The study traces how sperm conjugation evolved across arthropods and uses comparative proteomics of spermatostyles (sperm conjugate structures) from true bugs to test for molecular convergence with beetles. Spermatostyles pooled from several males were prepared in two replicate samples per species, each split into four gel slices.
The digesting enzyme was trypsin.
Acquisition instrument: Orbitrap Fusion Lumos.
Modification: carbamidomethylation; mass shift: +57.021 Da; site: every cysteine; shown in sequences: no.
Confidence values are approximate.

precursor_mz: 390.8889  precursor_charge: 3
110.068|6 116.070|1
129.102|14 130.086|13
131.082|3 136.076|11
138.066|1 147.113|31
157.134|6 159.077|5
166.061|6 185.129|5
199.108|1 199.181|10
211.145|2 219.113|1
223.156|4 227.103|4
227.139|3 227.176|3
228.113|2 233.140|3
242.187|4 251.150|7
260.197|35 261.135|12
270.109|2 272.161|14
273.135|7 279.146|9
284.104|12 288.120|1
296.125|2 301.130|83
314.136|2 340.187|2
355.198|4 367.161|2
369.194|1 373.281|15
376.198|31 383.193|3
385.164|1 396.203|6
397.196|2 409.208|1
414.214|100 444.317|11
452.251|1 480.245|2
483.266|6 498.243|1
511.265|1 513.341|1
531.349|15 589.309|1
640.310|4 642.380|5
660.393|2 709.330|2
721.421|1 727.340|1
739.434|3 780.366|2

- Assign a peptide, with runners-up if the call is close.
  YHLPESAIIK (99%)

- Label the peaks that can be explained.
  147.113 is y1, 260.197 is y2, 373.281 is y3, 444.317 is y4, 531.349 is y5, 660.393 is y6, 301.130 is b2, 414.214 is b3, 511.265 is b4, 640.310 is b5, 727.340 is b6, 129.102 is y1-H2O, 130.086 is y1-NH3, 242.187 is y2-H2O, 513.341 is y5-H2O, 642.380 is y6-H2O, 739.434 is y7-H2O, 396.203 is b3-H2O, 709.330 is b6-H2O, 780.366 is b7-H2O, 273.135 is a2, 131.082 is internal-SA-CO, 157.134 is internal-AI-CO, 159.077 is internal-SA, 185.129 is internal-AI, 199.108 is internal-PE-CO, 199.181 is internal-II-CO, 211.145 is internal-LP, 223.156 is internal-HL-CO, 227.103 is internal-PE, 227.176 is internal-II, 251.150 is internal-HL, 270.109 is internal-ESA-H2O, 272.161 is internal-SAI, 288.120 is internal-ESA, 296.125 is internal-PES-H2O, 314.136 is internal-PES, 340.187 is internal-LPE, 136.076 is immonium Y

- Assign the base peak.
  That's b3 at m/z 414.214, in other words the first 3 residues (YHL), charge 1+.